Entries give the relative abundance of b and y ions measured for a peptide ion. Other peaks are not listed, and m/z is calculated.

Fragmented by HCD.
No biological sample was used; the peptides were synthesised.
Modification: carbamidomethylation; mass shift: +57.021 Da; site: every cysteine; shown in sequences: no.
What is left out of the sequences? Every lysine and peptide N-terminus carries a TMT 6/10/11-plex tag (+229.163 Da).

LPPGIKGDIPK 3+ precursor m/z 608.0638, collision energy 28
343.254: 46 "b1"; 376.276: 5 "y1";
440.307: 2 "b2"; 473.328: 18 "y2";
532.865: 3 "b6++"; 558.363: 4 "y6++";
586.413: 16 "y3"; 594.381: 1 "b4";
614.905: 1 "y7++"; 618.889: 21 "b8++";
643.416: 8 "y8++"; 675.431: 4 "b9++";
691.942: 19 "y9++"; 701.440: 1 "y4";
740.469: 100 "y10++"; 758.461: 4 "y5";
1382.877: 1 "y9"

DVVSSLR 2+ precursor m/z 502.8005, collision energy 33
175.119: 100 "y1"; 288.203: 6 "y2";
345.197: 32 "b1"; 375.235: 3 "y3";
444.266: 20 "b2"; 462.267: 7 "y4";
543.334: 22 "b3"; 561.336: 9 "y5";
630.366: 14 "b4"; 660.404: 22 "y6";
717.398: 29 "b5"; 830.482: 12 "b6"

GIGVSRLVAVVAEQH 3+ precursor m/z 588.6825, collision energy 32
156.077: 90 "y1"; 284.135: 9 "y2";
400.253: 7 "b6++"; 413.178: 3 "y3";
456.795: 2 "b7++"; 457.297: 1 "b3";
484.215: 6 "y4"; 506.329: 3 "b8++";
541.848: 6 "b9++"; 556.366: 3 "b4";
591.382: 30 "b10++"; 640.916: 40 "b11++";
676.435: 48 "b12++"; 682.352: 1 "y6";
740.956: 100 "b13++"; 753.389: 3 "y7";
804.985: 98 "b14++"; 965.541: 1 "y9";
1480.905: 3 "b13"